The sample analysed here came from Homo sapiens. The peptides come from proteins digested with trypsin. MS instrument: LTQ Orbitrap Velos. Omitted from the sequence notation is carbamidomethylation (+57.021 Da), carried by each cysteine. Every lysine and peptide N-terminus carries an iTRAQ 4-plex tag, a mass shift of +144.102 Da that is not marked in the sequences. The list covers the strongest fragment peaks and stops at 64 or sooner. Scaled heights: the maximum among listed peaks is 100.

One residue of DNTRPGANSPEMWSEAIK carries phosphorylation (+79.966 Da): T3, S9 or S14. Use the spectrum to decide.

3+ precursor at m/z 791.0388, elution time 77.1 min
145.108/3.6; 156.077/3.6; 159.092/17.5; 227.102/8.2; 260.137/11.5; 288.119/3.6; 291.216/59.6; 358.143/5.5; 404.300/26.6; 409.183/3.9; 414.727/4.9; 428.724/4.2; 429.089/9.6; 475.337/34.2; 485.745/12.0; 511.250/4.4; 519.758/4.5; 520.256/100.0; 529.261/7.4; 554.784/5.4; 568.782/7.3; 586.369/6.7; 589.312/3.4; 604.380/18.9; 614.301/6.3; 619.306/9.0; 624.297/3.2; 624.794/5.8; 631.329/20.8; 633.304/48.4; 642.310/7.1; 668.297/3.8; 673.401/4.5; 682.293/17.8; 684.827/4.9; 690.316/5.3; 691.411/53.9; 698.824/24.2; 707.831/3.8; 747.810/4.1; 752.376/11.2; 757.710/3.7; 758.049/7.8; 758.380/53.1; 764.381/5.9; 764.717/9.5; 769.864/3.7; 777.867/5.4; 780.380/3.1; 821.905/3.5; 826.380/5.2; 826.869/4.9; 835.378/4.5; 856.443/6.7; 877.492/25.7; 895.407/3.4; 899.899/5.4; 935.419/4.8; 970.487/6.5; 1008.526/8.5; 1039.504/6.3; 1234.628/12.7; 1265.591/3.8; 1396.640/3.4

The location is S9: DNTRPGANS(ph)PEMWSEAIK. The ion evidence from b11++ at 682.293, y5 at 691.411 and y6 at 877.492 matches a modified S9 and not a modification on S14. Modification at S9 explains b8++ at 485.745, b4 at 631.329 and b7 at 856.443; modification at T3 does not.

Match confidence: almost certain
Annotation:
m/z 520.256: b9-H3PO4++
m/z 291.216: y1
m/z 691.411: y5
m/z 758.380: prec-H3PO4+++
m/z 633.304: b11-H3PO4++
m/z 475.337: y3
m/z 404.300: y2
m/z 877.492: y6
m/z 698.824: b12-H3PO4++
m/z 631.329: b4
m/z 604.380: y4
m/z 682.293: b11++
m/z 159.092: imm W
m/z 1234.628: y9
m/z 485.745: b8++
m/z 260.137: b1
m/z 1008.526: y7
m/z 227.102: PE internal
m/z 568.782: b10-H3PO4++
m/z 856.443: b7
m/z 586.369: y4-H2O
m/z 970.487: b8
m/z 614.301: b4-NH3
m/z 1039.504: b9-H3PO4
m/z 358.143: PEM internal
m/z 899.899: b15-H3PO4++
m/z 935.419: b16-H3PO4++
m/z 673.401: y5-H2O
m/z 835.378: b14-H3PO4++
m/z 428.724: b7++
m/z 747.810: b12++
m/z 1265.591: b11-H3PO4
m/z 145.108: intact tag
m/z 288.119: SEA internal
m/z 821.905: y14-H3PO4++
m/z 1396.640: b12-H3PO4